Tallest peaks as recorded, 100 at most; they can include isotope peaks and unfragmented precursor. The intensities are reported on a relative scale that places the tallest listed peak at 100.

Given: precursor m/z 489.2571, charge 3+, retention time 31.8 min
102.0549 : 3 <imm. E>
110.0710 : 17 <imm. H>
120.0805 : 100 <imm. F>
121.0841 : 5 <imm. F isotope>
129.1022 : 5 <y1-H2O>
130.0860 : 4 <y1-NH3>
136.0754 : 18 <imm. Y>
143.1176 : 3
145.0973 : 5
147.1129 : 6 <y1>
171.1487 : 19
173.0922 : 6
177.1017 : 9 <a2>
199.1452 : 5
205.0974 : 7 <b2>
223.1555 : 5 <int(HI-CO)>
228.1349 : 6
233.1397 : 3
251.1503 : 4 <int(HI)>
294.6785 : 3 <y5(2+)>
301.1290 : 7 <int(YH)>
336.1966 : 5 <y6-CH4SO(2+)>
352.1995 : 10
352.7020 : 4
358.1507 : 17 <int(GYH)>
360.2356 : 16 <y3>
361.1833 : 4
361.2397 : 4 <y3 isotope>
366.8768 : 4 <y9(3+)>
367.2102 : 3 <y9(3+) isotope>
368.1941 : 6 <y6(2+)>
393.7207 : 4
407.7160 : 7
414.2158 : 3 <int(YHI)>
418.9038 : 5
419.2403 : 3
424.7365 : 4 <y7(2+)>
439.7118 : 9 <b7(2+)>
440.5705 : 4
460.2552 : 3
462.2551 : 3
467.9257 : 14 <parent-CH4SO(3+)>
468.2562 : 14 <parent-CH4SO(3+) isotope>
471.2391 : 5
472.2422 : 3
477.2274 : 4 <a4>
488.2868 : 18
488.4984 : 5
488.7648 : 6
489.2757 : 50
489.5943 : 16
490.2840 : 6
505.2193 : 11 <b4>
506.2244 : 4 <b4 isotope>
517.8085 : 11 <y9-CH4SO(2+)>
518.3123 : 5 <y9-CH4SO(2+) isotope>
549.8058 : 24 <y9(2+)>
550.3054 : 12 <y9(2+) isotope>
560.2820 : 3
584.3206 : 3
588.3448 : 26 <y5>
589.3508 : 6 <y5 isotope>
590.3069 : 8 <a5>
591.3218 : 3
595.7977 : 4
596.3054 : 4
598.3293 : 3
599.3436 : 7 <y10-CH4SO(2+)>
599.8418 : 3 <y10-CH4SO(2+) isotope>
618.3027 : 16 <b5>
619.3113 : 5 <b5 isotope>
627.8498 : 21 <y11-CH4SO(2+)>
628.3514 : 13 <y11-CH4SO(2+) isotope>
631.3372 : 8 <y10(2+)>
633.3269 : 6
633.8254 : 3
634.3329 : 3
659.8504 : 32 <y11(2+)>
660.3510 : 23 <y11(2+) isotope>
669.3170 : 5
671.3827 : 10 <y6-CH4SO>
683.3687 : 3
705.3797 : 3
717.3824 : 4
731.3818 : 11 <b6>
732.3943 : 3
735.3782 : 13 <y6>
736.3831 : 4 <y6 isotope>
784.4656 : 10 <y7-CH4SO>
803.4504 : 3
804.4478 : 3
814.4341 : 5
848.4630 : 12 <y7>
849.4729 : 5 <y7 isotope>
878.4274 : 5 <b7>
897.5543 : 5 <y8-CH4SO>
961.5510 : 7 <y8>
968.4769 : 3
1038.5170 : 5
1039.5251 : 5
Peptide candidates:
1. FGYHIIM(ox)VEGRK (99%)
Mods: oxidation on M7
Calculated monoisotopic mass: 1464.7548 Da
Explained intensity: 69%
Bonds covered: 9 of 11
Neutral mass: 1464.749 Da

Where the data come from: Derived from Homo sapiens. Digestion enzyme: trypsin. Fragmentation type: HCD.